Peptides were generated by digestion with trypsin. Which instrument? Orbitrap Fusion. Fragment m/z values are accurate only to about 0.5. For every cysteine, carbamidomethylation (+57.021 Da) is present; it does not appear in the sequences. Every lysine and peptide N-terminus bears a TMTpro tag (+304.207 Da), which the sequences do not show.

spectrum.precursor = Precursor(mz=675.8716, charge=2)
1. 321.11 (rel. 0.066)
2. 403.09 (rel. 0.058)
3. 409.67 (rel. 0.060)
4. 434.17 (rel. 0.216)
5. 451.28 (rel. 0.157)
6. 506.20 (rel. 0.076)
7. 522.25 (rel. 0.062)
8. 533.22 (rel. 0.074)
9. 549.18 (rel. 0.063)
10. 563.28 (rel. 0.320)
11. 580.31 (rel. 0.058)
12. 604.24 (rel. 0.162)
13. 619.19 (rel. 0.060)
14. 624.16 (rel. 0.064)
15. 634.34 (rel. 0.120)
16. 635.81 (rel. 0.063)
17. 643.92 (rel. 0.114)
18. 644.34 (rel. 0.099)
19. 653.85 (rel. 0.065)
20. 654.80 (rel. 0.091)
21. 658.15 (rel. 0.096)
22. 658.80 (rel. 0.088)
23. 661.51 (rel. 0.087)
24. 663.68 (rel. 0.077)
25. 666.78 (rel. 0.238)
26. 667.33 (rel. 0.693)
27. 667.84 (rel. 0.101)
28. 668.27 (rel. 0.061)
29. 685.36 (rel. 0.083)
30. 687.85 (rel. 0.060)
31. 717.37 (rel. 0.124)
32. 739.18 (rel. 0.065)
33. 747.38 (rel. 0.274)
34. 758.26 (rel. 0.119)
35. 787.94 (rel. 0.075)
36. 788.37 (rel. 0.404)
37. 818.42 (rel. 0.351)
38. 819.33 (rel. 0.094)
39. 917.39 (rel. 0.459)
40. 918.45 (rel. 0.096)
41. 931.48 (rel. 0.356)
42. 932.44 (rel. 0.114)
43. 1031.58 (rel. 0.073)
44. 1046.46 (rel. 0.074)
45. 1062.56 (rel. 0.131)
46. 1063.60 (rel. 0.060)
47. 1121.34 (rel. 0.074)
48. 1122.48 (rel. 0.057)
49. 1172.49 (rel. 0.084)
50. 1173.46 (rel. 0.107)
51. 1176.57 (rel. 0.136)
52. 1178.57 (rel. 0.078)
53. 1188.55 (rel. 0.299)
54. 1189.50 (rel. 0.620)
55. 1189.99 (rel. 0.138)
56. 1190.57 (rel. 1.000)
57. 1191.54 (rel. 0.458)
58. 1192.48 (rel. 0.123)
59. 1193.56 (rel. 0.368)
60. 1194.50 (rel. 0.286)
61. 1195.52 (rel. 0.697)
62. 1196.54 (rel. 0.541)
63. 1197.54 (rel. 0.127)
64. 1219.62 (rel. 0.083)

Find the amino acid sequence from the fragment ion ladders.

Precursor m/z 675.8716 at 2+ works out to 1349.729 Da neutral mass.

y-ion series, C-terminus onward, starting at 19.018 (water plus a proton):
y(n) 533.22: +514.20 = a gap that this step does not resolve
y(n) 604.24: +71.02 = A
y(n) 717.37: +113.13 = L/I
y(n) 788.37: +71.00 = A
y(n) 917.39: +129.02 = E
Step from the last y ion to MH+: 433.35 = E with the terminal +304.21

Beginning at a proton (1.007), read the b ions from the N-terminus:
b1 434.17: +433.16 = E with the terminal +304.21
b2 563.28: +129.11 = E
b3 634.34: +71.06 = A
b4 747.38: +113.04 = L/I
b5 818.42: +71.04 = A
b6 931.48: +113.06 = L/I
b7 1062.56: +131.08 = M
b8 1176.57: +114.01 = N
What is left from the last b ion to MH+ less water: 156.16 = R

EEALALMNR matches; calculated mass 1349.730 Da. The ladders do not distinguish L from I.

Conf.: 99%
Peaks accounted for: 403.09 is y3-NH3+; 434.17 is b1+; 533.22 is y4+; 563.28 is b2+; 604.24 is y5+; 634.34 is b3+; 666.78 is precursor-H2O++; 717.37 is y6+; 747.38 is b4+; 788.37 is y7+; 818.42 is b5+; 819.33 is b5+ isotope; 917.39 is y8+; 918.45 is y8+ isotope; 931.48 is b6+; 932.44 is b6+ isotope; 1062.56 is b7+; 1063.60 is b7+ isotope; 1176.57 is b8+